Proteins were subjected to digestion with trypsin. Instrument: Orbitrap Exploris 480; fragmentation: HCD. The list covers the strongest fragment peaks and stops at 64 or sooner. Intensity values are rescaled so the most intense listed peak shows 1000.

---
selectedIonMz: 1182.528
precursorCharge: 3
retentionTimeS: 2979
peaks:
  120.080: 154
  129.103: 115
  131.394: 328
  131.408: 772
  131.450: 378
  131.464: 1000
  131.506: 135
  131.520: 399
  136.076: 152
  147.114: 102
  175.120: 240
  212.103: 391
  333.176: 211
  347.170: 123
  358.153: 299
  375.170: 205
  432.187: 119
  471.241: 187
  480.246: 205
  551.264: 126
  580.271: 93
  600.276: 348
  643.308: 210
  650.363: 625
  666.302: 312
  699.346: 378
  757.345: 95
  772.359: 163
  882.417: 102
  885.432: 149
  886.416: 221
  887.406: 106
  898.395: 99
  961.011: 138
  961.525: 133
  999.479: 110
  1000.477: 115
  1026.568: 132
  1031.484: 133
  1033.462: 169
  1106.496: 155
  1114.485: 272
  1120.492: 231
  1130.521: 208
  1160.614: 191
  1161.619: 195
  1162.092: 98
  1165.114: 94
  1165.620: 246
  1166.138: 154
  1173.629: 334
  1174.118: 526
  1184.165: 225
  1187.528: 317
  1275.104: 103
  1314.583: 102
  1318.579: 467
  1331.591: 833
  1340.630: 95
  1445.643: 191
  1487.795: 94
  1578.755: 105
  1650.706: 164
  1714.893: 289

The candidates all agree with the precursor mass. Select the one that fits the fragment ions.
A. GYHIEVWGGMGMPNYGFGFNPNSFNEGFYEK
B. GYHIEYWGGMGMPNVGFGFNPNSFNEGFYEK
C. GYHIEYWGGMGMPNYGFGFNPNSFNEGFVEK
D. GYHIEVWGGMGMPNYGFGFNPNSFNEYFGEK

Candidate D, GYHIEVWGGMGMPNYGFGFNPNSFNEYFGEK.

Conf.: good
Peak assignments: 147.114 (y1), 333.176 (y3), 480.246 (y4), 643.308 (y5), 772.359 (y6), 1033.462 (y8), 1120.492 (y9), 1331.591 (y11), 666.302 (y11 2+), 1445.643 (y12), 1114.485 (y19 2+), 358.153 (b3), 471.241 (b4), 600.276 (b5), 699.346 (b6), 885.432 (b7), 999.479 (b9), 1130.521 (b10), 1187.528 (b11), 1318.579 (b12), 129.103 (y1-H2O), 1314.583 (y11-NH3), 375.170 (int. PNY), 432.187 (int. PNYG), 120.080 (imm(F)), 136.076 (imm(Y)), 1000.477 (b9 13C)